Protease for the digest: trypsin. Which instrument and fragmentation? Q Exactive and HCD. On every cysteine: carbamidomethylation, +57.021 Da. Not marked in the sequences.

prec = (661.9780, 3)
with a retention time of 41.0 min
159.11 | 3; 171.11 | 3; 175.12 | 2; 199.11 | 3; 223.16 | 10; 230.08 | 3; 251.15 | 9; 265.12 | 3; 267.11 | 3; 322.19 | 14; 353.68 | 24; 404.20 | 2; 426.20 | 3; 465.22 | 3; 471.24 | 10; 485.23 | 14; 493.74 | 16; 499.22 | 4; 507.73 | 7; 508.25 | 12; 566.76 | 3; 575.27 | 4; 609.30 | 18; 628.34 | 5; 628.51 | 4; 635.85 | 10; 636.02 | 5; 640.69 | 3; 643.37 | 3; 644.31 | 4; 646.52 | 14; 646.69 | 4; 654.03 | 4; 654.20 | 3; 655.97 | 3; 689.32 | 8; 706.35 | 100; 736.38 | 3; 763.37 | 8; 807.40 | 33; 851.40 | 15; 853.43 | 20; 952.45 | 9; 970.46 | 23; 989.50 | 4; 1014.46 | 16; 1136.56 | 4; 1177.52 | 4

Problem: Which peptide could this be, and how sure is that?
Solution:
1) HIK(+114.04)ENDYYTPTGEFR | 99%

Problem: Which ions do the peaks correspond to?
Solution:
  175.12 y1+
  322.19 y2+
  508.25 y4+
  609.30 y5+
  706.35 y6+
  353.68 y6++
  807.40 y7+
  404.20 y7++
  970.46 y8+
  251.15 b2+
  736.38 b5+
  851.40 b6+
  426.20 b6++
  1014.46 b7+
  507.73 b7++
  1177.52 b8+
  689.32 y6-NH3+
  952.45 y8-H2O+
  499.22 b7-NH3++
  223.16 a2+
  655.97 precursor-H2O+++
  171.11 internal TP-CO
  199.11 internal TP
  265.12 internal YT

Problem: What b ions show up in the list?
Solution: b2, b5, b6, b7 and b8.